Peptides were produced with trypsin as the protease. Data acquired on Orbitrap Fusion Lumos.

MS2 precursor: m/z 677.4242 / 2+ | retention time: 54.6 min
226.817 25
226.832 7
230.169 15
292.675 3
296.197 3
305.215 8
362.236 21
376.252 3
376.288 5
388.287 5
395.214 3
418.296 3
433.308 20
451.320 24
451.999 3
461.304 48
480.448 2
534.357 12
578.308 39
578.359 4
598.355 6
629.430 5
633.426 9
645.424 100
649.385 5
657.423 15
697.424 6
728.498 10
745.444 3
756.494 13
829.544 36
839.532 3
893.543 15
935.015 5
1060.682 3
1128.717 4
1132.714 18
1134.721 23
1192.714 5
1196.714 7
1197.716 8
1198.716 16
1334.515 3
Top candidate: (tmtpro)-GVPVVM(ox)K(tmtpro) (very strong, 99%)
Elemental formula: C49[13C]14H110N10[15N]4O15S | Monoisotopic mass: 1352.8347 Da | Precursor error: -0.6 ppm | Matched intensity: 62% | Bond coverage: 5 of 6 | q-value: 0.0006 | Residues the ladder does not order: P3-V4
Fragment ions: 451.32 [y1 +K(tmtpro)]; 598.36 [y2 +M(ox)]; 697.42 [y3 +V]; 893.54 [y5 +PV]; 362.24 [b1 +(tmtpro)-G]; 461.30 [b2 +V]; 657.42 [b4 +PV]; 756.49 [b5 +V]; 534.36 [y2-CH4SO]; 633.43 [y3-CH4SO]; 829.54 [y5-CH4SO]; 839.53 [b6-CH4SO]; 433.31 [a2]; 629.43 [a4]; 728.50 [a5]; 645.42 [precursor-CH4SO++]; 296.20 [VPV internal]; 305.22 [cleaved tag]